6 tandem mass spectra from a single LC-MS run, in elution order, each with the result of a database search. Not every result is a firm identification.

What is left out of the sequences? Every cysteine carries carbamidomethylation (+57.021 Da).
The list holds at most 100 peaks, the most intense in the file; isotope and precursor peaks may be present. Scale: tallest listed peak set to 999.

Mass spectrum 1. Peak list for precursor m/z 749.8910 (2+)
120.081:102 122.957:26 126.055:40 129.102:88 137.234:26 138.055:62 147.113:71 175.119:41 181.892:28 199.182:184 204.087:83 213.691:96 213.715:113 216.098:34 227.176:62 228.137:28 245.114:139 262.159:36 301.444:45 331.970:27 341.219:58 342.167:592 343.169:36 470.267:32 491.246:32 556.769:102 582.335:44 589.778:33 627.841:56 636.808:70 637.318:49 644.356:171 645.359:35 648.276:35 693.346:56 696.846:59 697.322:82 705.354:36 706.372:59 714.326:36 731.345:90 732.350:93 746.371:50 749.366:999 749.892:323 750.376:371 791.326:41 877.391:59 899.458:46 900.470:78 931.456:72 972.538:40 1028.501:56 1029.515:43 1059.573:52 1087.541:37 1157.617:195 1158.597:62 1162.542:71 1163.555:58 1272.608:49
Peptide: IINASTGKDEKPPE
Confidence in the match: 99%
Close rivals: -
Precursor error: -0.0 ppm; Bonds covered: 10 of 13; Neutral mass: 1497.767 Da; Specificity: one end was not made by the enzyme
Explained peaks: y3 = 342.167, prec++ = 749.892, b11 = 1157.617, a2 = 199.182, y2 = 245.114, b9 = 900.470, y12++ = 636.808, b2 = 227.176, b3 = 341.219, y13++ = 693.346, b12++ = 627.841, y12 = 1272.608, y8 = 899.458, y10 = 1087.541, y3 isotope = 343.169, y6 = 714.326, y4 = 470.267

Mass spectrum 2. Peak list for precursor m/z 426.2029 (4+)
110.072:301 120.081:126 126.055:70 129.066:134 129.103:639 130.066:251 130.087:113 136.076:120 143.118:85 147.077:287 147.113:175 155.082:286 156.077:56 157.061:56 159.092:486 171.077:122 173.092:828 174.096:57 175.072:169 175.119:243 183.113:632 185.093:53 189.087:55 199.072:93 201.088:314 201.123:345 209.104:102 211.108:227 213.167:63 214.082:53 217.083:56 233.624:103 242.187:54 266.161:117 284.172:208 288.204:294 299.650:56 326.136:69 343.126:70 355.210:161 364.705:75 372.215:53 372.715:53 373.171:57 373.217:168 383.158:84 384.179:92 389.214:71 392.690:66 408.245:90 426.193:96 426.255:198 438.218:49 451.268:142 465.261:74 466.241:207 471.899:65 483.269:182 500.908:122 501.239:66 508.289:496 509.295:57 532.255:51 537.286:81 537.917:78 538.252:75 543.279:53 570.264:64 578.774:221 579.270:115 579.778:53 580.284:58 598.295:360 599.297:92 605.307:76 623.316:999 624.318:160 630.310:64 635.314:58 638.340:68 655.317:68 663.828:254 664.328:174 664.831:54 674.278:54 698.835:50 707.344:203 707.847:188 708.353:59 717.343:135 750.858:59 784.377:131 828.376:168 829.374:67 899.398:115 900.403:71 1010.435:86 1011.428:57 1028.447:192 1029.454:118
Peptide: AESSGLKEDWDQAHK at M+1
Confidence in the match: 99%
Close rivals: -
Bonds covered: 13 of 14; Neutral mass: 1700.782 Da (M+1 peak)
Explained peaks: a2 = 173.092, y1-H2O = 129.103, Imm-W = 159.092, y5 = 598.295, b2 = 201.088, Imm-H = 110.072, y11++ = 663.828, y9++ = 578.774, y2 = 284.172, y4-NH3 = 466.241, y12++ = 707.344, y8 = 1028.447, y12++ isotope = 707.847, y4 = 483.269, y1 = 147.113, y11++ isotope = 664.328, y3 = 355.210, y6 = 784.377, y13+++ = 500.908, y8 isotope = 1029.454, y2-H2O = 266.161, y7 = 899.398, y1-NH3 = 130.087, y4-NH3++ = 233.624, y5 isotope = 599.297, y6-NH3++ = 384.179, y8-H2O = 1010.435, y4-H2O = 465.261, y7 isotope = 900.403, y11-NH3++ = 655.317, y13+++ isotope = 501.239, y6++ = 392.690, y12+++ = 471.899, y9-NH3++ = 570.264, y13++ = 750.858, y12++ 2nd isotope = 708.353, y10++ = 635.314, y5-H2O = 580.284, internal KED = 373.171, a2 isotope = 174.096, y5++ = 299.650, y11++ 2nd isotope = 664.831, y12-NH3++ = 698.835

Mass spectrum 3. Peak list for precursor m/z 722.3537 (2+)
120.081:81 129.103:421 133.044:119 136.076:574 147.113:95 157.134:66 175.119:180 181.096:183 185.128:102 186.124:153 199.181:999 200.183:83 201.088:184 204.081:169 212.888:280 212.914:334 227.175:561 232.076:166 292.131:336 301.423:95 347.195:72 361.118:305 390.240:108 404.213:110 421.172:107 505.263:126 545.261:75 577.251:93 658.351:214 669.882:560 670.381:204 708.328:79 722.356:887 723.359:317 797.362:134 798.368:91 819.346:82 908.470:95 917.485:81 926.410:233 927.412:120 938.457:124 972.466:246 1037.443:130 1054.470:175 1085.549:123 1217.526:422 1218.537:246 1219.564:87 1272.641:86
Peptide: LIYQEYETGKEA
Confidence in the match: 99%
Close rivals: -
Precursor error: -0.1 ppm; Bonds covered: 7 of 11; Neutral mass: 1442.693 Da; Specificity: one end was not made by the enzyme
Explained peaks: a2 = 199.181, prec++ = 722.356, Imm-Y = 136.076, b2 = 227.175, y10 = 1217.526, internal YQ = 292.131, y10 isotope = 1218.537, y8 = 926.410, y2-H2O = 201.088, y9 = 1054.470, internal GK = 186.124, y7 = 797.362, y9-NH3 = 1037.443, y5 = 505.263, y8 isotope = 927.412, y4 = 404.213, b3 = 390.240, internal YQE = 421.172, y7 isotope = 798.368, a2 isotope = 200.183, y3 = 347.195

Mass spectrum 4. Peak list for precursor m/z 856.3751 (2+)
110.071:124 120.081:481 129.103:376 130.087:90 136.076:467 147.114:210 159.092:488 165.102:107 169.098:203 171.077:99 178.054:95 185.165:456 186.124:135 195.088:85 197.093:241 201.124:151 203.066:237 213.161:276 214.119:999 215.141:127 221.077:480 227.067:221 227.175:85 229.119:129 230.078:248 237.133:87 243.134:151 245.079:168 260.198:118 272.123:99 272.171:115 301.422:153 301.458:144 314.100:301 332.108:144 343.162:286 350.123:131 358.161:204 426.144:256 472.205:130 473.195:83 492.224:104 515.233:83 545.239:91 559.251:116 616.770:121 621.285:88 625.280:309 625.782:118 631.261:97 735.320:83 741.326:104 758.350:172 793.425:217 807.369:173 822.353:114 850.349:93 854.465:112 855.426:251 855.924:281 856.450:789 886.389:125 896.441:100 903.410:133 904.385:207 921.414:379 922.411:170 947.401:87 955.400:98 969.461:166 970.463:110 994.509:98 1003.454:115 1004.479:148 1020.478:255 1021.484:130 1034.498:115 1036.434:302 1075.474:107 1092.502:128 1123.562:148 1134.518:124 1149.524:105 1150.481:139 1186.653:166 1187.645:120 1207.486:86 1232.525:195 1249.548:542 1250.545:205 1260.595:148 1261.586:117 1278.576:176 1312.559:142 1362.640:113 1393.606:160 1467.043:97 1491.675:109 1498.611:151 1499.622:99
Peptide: VNWDDKYVNDLEDS
Confidence in the match: 99%
Close rivals: -
Precursor error: -1.0 ppm; Bonds covered: 10 of 13; Neutral mass: 1710.736 Da; Specificity: one end was not made by the enzyme
Explained peaks: b2 = 214.119, b10 = 1249.548, Imm-W = 159.092, y2 = 221.077, Imm-Y = 136.076, b7 = 921.414, b10++ = 625.280, internal NDL = 343.162, b8 = 1020.478, b2-NH3 = 197.093, y2-H2O = 203.066, b7-NH3 = 904.385, b10 isotope = 1250.545, internal DLE = 358.161, b10-NH3 = 1232.525, b6 = 758.350, b7 isotope = 922.411, y12 = 1498.611, y3-H2O = 332.108, y11 = 1312.559, a2 = 186.124, b7-H2O = 903.410, y3 = 350.123, internal NDLE = 472.205, b8 isotope = 1021.484, b9 = 1134.518, b10-NH3++ = 616.770, b10++ isotope = 625.782, b9-NH3++ = 559.251, b8-NH3 = 1003.454, b11 = 1362.640, b12 = 1491.675, b6-NH3 = 741.326, y12 isotope = 1499.622, internal WDDK = 545.239, b4 = 515.233

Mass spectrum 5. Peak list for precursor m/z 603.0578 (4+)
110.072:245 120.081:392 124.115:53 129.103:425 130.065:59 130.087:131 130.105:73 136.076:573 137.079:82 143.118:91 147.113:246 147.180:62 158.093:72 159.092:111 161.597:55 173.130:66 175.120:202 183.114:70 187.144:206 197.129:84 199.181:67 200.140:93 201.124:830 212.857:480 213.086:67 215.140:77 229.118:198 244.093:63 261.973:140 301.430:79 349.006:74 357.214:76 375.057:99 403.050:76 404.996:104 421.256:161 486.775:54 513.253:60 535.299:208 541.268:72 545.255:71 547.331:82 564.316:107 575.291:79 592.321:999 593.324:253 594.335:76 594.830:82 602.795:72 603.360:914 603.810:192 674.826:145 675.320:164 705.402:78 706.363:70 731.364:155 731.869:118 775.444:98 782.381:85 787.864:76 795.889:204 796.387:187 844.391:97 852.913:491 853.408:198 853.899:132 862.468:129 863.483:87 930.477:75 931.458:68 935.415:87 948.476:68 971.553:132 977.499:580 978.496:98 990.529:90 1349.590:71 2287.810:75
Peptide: KIN(+0.98)NSPQNWHQLENIGNFVR
Confidence in the match: 80%
Close rivals: KINN(+0.98)SPQNWHQLENIGNFVR (confidence 5%); another sequence or form (confidence 15%)
The doubt is over which residue is modified.
Neutral mass: 2408.202 Da
Explained peaks (top candidate): y5 = 592.321, b14++ = 852.913, Imm-F = 120.081, y5 isotope = 593.324, Imm-H = 110.072, y4 = 535.299, b13++ = 795.889, y1 = 175.120, b14++ isotope = 853.408, b13++ isotope = 796.387, y3 = 421.256, b12++ = 731.364, b11++ = 674.826, b12++ isotope = 731.869, Imm-W = 159.092, b14-NH3++ = 844.391, y5-NH3 = 575.291, y6 = 705.402, b3 = 357.214, y8-H2O = 930.477, b5-NH3 = 541.268, y1-NH3 = 158.093, y8-NH3 = 931.458

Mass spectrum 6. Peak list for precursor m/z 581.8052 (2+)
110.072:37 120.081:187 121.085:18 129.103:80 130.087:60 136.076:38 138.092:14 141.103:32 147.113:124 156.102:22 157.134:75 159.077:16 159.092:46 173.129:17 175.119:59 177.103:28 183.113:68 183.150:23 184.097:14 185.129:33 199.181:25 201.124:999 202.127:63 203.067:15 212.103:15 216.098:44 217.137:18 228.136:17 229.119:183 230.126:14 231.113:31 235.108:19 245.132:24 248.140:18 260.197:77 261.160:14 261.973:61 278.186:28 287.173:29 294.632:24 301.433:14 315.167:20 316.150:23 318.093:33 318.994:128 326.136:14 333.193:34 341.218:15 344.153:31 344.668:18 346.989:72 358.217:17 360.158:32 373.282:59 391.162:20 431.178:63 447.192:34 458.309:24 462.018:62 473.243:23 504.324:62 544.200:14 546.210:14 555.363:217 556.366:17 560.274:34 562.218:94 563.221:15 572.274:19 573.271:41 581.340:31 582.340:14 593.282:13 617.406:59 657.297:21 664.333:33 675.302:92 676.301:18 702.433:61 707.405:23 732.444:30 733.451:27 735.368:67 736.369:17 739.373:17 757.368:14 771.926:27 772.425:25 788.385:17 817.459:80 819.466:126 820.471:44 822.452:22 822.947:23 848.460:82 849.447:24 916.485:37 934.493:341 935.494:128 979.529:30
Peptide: DLDSDIMLIK
Confidence in the match: 99%
Close rivals: -
Precursor error: +0.6 ppm; Bonds covered: 8 of 9; Neutral mass: 1161.596 Da; Specificity: one end was not made by the enzyme
Explained peaks: a2 = 201.124, y8 = 934.493, b2 = 229.119, y8 isotope = 935.494, y7 = 819.466, y1 = 147.113, y1-H2O = 129.103, y2 = 260.197, b4 = 431.178, a2 isotope = 202.127, y4 = 504.324, y1-NH3 = 130.087, y5 = 617.406, y3 = 373.282, y7 isotope = 820.471, y8-H2O = 916.485, internal SDIM = 447.192, internal DSD = 318.093, internal DIM = 360.158, internal IM = 245.132, internal DIML = 473.243, a3 = 316.150, internal IM-CO = 217.137, internal IML = 358.217, internal DS = 203.067, b3-H2O = 326.136, b5 = 546.210

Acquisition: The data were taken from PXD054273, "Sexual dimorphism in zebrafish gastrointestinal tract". Organism(s): Danio rerio. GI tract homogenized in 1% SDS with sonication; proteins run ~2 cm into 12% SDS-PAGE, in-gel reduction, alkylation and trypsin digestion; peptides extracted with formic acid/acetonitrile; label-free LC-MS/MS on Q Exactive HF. The sample: material: gastrointestinal tract. Proteins were proteolysed with trypsin. The instrument was Q Exactive HF, and the fragmentation method was HCD.